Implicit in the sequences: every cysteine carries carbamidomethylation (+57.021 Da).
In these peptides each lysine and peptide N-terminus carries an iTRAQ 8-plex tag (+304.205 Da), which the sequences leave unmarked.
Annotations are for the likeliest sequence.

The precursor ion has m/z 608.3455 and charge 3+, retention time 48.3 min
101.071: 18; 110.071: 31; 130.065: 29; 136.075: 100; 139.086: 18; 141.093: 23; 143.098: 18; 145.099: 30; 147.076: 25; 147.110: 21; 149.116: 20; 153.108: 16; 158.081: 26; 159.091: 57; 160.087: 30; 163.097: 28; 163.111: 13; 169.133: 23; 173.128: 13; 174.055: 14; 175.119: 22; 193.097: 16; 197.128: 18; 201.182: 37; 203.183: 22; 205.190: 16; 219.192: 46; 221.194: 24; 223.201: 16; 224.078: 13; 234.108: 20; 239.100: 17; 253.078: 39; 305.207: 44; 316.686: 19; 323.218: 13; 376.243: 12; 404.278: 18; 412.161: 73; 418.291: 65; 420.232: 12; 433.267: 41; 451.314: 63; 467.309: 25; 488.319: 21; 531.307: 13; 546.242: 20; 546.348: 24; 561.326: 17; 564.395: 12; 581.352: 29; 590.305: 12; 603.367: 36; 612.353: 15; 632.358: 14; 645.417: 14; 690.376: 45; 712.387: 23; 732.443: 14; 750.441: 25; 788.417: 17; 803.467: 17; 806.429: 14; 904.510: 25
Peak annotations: 175.119: y(1); 488.319: y(4); 690.376: y(6); 803.467: y(7); 904.510: y(8); 433.267: b(1); 561.326: b(2); 632.358: b(3); 806.429: b(5); 788.417: b(5)-18; 101.071: immonium Q
Best hit: QQASSLTLSDLISR
Match probability: 90%
PTMs: only the fixed ones | Chemical formula: C70[13C]7H135N22[15N]O27 | Monoisotopic mass: 1822.0103 Da | Bond coverage: 9 of 13 | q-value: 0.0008 | Protein: Uncharacterized protein (C7M84_009662, A0A423T659) | Residues: 361-374 | Neutral mass: 1822.015 Da | Residues the ladder does not order: S9-D10, L11-S13

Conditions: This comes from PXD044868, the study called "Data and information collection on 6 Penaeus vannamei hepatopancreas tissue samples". The specimen is from Penaeus vannamei. The sample: material: hepatopancreas; treatment: white spot syndrome virus infection; time: 12 h post infection. The digesting enzyme was trypsin. MS used: Q Exactive HF.